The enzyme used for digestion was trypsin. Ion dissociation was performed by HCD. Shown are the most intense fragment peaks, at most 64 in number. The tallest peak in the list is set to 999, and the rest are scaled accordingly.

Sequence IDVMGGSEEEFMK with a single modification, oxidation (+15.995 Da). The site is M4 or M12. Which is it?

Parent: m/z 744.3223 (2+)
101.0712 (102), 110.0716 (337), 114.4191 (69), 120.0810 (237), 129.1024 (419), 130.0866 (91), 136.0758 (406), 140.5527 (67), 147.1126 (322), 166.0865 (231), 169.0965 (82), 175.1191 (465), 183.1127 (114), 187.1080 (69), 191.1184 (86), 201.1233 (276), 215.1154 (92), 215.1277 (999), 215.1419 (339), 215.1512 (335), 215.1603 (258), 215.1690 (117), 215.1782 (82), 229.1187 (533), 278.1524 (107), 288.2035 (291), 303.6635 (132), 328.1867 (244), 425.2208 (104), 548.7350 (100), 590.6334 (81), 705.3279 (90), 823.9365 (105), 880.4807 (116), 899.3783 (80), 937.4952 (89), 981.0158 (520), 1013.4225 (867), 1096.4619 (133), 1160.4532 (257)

y2 at 278.1524, y3 at 425.2208 and y9 at 1013.4225: consistent with M4, not with M12. With the modification at M4, the peptide reads IDVM[Oxidation]GGSEEEFMK.

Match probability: 99%
Assigned peaks: 120.0810 (imm. F), 129.1024 (y1-H2O), 130.0866 (y1-NH3), 147.1126 (y1), 201.1233 (a2), 229.1187 (b2), 278.1524 (y2), 328.1867 (b3), 425.2208 (y3), 899.3783 (y7), 1013.4225 (y9), 1096.4619 (y10-CH4SO), 1160.4532 (y10)